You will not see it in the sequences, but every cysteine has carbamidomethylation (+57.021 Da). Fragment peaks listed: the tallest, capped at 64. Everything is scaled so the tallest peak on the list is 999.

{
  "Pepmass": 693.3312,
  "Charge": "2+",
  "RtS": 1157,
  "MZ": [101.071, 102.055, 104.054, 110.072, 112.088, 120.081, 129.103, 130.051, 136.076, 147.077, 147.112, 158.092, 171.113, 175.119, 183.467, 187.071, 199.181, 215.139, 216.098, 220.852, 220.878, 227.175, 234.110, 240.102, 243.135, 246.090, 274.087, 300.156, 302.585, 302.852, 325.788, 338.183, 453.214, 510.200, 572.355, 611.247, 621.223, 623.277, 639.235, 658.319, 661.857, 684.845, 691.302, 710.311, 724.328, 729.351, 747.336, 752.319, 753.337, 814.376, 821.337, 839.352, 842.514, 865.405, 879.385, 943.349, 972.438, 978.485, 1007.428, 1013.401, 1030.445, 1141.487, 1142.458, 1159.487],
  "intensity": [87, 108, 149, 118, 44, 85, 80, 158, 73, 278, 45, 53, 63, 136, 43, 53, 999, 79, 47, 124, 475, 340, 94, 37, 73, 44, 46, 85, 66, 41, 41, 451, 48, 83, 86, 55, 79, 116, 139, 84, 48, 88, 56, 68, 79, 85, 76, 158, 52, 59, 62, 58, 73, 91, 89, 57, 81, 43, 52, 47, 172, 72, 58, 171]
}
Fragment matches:
147.077: y1
234.110: y2
658.319: y6
729.351: y7
1030.445: y10
1159.487: y11
227.175: b2
865.405: b8
978.485: b9
130.051: y1-NH3
216.098: y2-H2O
1142.458: y11-NH3
199.181: a2
300.156: int LEG
338.183: int HLS
101.071: imm Q
102.055: imm E
110.072: imm H
Best candidate: LLEGEDAHLSSSQ (99%)
Mods: none
Elemental formula: C57H92N16O24
Precursor mass error: +0.6 ppm
Matched intensity: 48%
Cleavages seen: 8 of 12
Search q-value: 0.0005
Protein match: Keratin, type I cytoskeletal 14 (KRT14, P02533)
Position in protein: 418-430
Taxon: Homo sapiens
Neutral mass: 1384.648 Da
Cleavage: one end was not made by the enzyme
Residues whose order the peaks leave open: G4-D6

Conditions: Derived from Toxoplasma gondii RH. Conditions of this sample: strain: RH TIR1; material: tachyzoites grown in human foreskin fibroblasts; genotype: parental (RHTIR1); treatment: no auxin (IAA); time: 48 h post-infection; extract: anti-HA immunoprecipitate. Digestion of the proteins employed trypsin. Note that the data were acquired on Q Exactive HF with HCD fragmentation.